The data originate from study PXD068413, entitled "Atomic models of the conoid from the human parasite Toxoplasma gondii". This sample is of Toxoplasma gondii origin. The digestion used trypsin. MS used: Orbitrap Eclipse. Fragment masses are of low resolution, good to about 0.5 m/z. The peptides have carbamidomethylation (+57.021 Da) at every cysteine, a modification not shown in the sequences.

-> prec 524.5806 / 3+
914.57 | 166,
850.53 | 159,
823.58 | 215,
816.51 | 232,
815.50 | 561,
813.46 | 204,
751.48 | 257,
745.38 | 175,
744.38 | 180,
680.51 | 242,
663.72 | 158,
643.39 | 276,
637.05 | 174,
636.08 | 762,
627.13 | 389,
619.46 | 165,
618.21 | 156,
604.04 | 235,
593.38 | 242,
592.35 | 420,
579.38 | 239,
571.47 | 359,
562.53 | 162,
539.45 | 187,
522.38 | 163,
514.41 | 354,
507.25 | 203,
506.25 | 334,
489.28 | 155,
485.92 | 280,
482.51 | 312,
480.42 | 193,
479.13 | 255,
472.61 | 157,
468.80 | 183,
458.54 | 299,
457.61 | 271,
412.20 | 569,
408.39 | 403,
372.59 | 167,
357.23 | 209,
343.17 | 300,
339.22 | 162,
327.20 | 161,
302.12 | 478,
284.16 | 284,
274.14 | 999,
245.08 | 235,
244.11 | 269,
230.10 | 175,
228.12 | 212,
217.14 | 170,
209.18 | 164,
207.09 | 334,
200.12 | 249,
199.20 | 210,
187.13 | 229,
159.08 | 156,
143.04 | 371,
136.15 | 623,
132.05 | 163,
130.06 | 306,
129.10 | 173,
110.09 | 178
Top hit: DWENLVATHSM[Oxidation]PR
Certainty: secure, 99%
Modifications: oxidation on M11; Theoretical neutral mass: 1570.7198 Da; Matched intensity: 36%; Bond coverage: 8 of 12; From protein: Thioredoxin domain-containing protein (TGME49_266620, A0A125YSV3); Protein positions: 178-190; Observed mass: 1570.720 Da; Order not shown by the fragments: D1-W2, S10-R13
Marked peaks: 110.09: immonium H | 159.08: immonium W | 274.14: a2 | 284.16: b2-H2O | 302.12: b2 | 343.17: y9^3 | 372.59: y6^2 | 408.39: y7^2 | 489.28: y4-NH3 | 506.25: y4 | 514.41: y9^2 | 571.47: y10^2 | 636.08: y11^2 | 643.39: y5 | 744.38: y6 | 815.50: y7 | 816.51: y7+i | 914.57: y8